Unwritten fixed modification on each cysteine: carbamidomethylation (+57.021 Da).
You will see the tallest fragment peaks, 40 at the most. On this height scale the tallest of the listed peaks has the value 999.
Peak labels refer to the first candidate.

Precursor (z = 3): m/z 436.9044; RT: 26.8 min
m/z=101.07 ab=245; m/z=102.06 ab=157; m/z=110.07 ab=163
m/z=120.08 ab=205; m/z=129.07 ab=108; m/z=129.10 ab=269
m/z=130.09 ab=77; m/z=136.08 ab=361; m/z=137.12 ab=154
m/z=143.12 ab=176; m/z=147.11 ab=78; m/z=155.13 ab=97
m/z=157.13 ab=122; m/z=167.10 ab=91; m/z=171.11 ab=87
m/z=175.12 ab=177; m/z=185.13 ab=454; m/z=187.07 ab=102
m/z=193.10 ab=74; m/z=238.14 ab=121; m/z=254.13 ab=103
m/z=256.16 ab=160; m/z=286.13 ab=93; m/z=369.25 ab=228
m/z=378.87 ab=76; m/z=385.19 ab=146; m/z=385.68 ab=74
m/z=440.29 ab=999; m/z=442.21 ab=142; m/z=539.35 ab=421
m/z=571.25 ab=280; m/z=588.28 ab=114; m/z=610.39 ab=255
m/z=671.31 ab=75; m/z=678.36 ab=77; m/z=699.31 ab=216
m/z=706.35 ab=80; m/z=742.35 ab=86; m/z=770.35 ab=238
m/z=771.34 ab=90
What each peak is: immonium Q = 101.07 | immonium E = 102.06 | internal AV-CO = 143.12 | internal AV = 171.11 | y1 = 185.13 | internal GE = 187.07 | b3++ = 193.10 | y2 = 256.16 | b5++ = 286.13 | y3 = 369.25 | b3 = 385.19 | b7++ = 385.68 | y4 = 440.29 | b4 = 442.21 | y5 = 539.35 | b5 = 571.25 | y6 = 610.39 | a6 = 671.31 | b6 = 699.31 | b7-CH4SO = 706.35 | a7 = 742.35 | b7 = 770.35
Likeliest peptide: R[Label:13C(6)15N(4)]AM[Oxidation]GEQAVALAR[Label:13C(6)15N(4)]
Estimated probability: 99%
Chemical formula: C40[13C]12H93N11[15N]8O17S
Error: +2.3 ppm
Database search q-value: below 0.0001
Source protein: Propionyl-CoA carboxylase alpha chain, mitochondrial (PCCA, P05165)
Location: 314-325
Order not shown by the fragments: R1-M3

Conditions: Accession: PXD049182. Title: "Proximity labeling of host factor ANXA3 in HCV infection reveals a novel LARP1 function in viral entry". Sample conditions: organism: Homo sapiens; hepatitis C virus; strain: Huh7.5; material: cell lysate streptavidin pull-down; extract: biotinylated proteins, streptavidin enrichment, in-gel trypsin digest. Peptides were generated by digestion with trypsin. The fragmentation method was HCD, and the measurements were made on Q Exactive.